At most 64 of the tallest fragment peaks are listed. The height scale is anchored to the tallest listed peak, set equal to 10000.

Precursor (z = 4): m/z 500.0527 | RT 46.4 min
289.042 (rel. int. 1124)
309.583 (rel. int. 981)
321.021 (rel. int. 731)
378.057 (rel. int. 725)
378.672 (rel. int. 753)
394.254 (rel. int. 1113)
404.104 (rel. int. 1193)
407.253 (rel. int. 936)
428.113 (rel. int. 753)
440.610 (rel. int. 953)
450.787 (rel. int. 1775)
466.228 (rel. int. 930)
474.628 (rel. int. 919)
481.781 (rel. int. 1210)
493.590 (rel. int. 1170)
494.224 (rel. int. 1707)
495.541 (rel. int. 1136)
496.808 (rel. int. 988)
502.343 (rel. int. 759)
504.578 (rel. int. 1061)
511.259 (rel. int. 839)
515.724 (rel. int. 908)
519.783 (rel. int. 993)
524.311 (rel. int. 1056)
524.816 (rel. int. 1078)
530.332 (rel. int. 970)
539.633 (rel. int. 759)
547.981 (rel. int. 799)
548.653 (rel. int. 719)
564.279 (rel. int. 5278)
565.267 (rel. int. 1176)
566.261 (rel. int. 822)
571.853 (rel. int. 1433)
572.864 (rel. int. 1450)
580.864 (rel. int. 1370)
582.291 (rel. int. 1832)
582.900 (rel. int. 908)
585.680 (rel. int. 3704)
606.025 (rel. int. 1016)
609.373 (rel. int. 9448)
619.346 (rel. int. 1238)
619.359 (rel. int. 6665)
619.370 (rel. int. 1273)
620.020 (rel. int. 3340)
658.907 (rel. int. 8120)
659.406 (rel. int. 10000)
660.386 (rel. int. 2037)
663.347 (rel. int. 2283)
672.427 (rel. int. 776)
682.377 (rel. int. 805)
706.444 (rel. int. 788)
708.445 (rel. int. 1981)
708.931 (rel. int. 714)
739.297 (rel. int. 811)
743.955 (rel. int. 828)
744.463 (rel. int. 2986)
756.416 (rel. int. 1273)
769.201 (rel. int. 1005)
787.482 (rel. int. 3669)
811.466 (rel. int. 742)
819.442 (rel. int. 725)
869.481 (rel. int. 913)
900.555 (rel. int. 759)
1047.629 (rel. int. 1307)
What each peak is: 787.48 = y7 | 900.56 = y8 +L | 450.79 = y8++ | 1047.63 = y9 +F | 524.31 = y9++ | 580.86 = y10++ +I | 609.37 = y11++ +G | 658.91 = y12++ +V | 708.45 = y13++ +V | 743.96 = y14++ +A | 511.26 = b5 | 582.29 = b6 +A | 571.85 = y10-H2O++ | 494.22 = b5-NH3 | 564.28 = b6-H2O | 565.27 = b6-NH3 | 663.35 = b7-H2O | 819.44 = b9-H2O | 495.54 = precursor-H2O++++ | 502.34 = internal IFLK | 524.82 = y9++ 13C | 659.41 = y12++ 13C
ID: QPDGIAVVGIFLKIGREKG (0.90)
Mods: none | Theoretical neutral mass: 1996.1469 Da | Precursor mass error: +17.4 ppm | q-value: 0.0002 | From protein: Carbonic anhydrase 3 (Ca3, P16015) | Residues: 136-154 | Organism: Mus musculus | Stretches of unproven order: Q1-I5, K13-G19

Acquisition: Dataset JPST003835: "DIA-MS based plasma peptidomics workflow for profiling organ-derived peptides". The sample originates from Mus musculus. Experimental condition: material: liver; extract: endogenous peptide extract. Proteolytic digestion was not part of the sample preparation. Which instrument? timsTOF HT.